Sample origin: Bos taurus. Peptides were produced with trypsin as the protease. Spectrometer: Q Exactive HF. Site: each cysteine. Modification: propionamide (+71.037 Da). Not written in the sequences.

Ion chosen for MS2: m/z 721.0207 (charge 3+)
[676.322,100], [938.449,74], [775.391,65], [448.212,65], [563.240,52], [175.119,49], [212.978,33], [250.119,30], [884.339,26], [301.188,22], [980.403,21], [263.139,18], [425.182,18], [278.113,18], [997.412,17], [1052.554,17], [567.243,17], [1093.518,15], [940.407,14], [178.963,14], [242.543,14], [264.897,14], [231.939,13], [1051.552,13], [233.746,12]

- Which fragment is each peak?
  175.119 is y1 +R; 448.212 is y4 +SAD; 563.240 is y5 +D; 676.322 is y6 +I; 775.391 is y7 +V; 938.449 is y8 +Y; 1051.552 is y9 +I; 278.113 is b2 +NY; 425.182 is b3 +F; 884.339 is b7; 997.412 is b8 +I; 980.403 is b8-NH3; 250.119 is a2; 263.139 is YV internal

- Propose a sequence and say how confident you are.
  NYFENTDILIYVIDSADR (confidence 99%)

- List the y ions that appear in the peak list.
  y1, y4, y5, y6, y7, y8 and y9.

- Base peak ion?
  The ion at m/z 676.322 is y6, corresponding to the last 6 residues (IDSADR), charge 1+.